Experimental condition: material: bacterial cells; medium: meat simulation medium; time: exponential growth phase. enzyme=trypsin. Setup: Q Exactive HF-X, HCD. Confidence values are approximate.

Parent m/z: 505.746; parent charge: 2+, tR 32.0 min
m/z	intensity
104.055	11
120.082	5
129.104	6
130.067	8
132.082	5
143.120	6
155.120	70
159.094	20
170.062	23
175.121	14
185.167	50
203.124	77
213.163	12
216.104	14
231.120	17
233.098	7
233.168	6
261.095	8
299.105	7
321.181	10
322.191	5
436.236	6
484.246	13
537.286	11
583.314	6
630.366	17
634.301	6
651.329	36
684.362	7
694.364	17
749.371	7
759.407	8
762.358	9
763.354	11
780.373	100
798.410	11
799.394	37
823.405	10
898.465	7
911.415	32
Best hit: VMENTNFR
Assignment confidence: 99%
Mods: none; Matched intensity: 49%; Precursor neutral mass: 1009.477 Da; Residues the ladder does not order: none
Peak assignments:
104.055	11	imm M
120.082	5	imm F
129.104	6	unassigned
130.067	8	unassigned
132.082	5	unassigned
143.120	6	unassigned
155.120	70	unassigned
159.094	20	unassigned
170.062	23	unassigned
175.121	14	y1
185.167	50	unassigned
203.124	77	a2
213.163	12	unassigned
216.104	14	unassigned
231.120	17	b2
233.098	7	int(ME-CO)
233.168	6	unassigned
261.095	8	int(ME)
299.105	7	unassigned
321.181	10	unassigned
322.191	5	y2
436.236	6	y3
484.246	13	unassigned
537.286	11	y4
583.314	6	unassigned
630.366	17	unassigned
634.301	6	y5-NH3
651.329	36	y5
684.362	7	unassigned
694.364	17	unassigned
749.371	7	unassigned
759.407	8	unassigned
762.358	9	y6-H2O
763.354	11	y6-NH3
780.373	100	y6
798.410	11	unassigned
799.394	37	unassigned
823.405	10	unassigned
898.465	7	unassigned
911.415	32	y7
Likely also present: LVNTVYSSK [z=2] - b2 213.163, y3 321.181, y4 484.246, y5 583.314, y6 684.362, y7 798.410